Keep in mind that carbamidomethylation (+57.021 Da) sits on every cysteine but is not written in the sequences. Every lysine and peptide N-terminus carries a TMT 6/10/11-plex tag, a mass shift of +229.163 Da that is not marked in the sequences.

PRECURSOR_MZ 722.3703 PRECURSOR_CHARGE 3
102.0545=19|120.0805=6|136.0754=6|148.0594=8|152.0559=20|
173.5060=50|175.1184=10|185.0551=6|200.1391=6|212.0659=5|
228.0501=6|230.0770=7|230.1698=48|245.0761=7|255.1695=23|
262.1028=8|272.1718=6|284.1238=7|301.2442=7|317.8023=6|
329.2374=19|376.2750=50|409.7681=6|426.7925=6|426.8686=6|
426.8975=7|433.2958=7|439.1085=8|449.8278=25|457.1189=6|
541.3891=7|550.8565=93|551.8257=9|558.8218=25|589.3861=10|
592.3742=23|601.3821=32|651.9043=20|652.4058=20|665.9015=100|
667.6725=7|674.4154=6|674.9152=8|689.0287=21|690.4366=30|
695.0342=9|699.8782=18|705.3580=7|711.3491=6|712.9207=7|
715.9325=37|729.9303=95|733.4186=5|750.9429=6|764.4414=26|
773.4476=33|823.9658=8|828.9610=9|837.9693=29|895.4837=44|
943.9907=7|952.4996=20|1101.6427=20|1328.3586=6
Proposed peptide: VVLKSDTEQSEDNNE (99%)
Monoisotopic mass: 2164.0901 Da; Explained intensity: 55%; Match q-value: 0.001; Protein: Ankyrin-2 (ANK2, Q01484); Observed mass: 2164.089 Da; Stretches of unproven order: V2-L3, S5-D6
Assignments: immonium E 102.05 | y1 148.06 | internal DN 230.08 | cleaved tag 230.17 | y2-NH3 245.08 | y2 262.10 | a1 301.24 | b1 329.24 | b4++ 449.83 | b3 541.39 | b6++ 550.86 | b7-H2O++ 592.37 | b7++ 601.38 | b8++ 665.90 | b9++ 729.93 | b10-H2O++ 764.44 | b10++ 773.45 | b11-H2O++ 828.96 | b11++ 837.97 | b12++ 895.48 | b13-NH3++ 943.99 | b13++ 952.50

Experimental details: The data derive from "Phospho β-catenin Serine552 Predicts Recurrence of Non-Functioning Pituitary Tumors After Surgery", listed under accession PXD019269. The sample material stems from Homo sapiens. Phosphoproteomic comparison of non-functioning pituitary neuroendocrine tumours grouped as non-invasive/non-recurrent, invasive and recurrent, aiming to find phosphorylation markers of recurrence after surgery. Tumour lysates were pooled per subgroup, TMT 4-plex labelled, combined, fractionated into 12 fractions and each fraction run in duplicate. SDS lysis of frozen tumour tissue, pooling per subgroup, trypsin digestion, TMT 4-plex labelling, basic pH RP fractionation into 12 fractions, TiO2 phosphopeptide enrichment; nanoLC-MS/MS on Orbitrap Fusion/Velos, HCD, data-dependent. Sample details: material: pituitary tumour tissue; clinical group: non-functioning pituitary tumour; extract: TiO2 phosphopeptide enrichment; tmt channels: non-invasive/non-recurrent (126), invasive (127, 129), recurrent (130); fraction: bRPLC fraction 10. Protease: trypsin. The peptide ions were fragmented by HCD.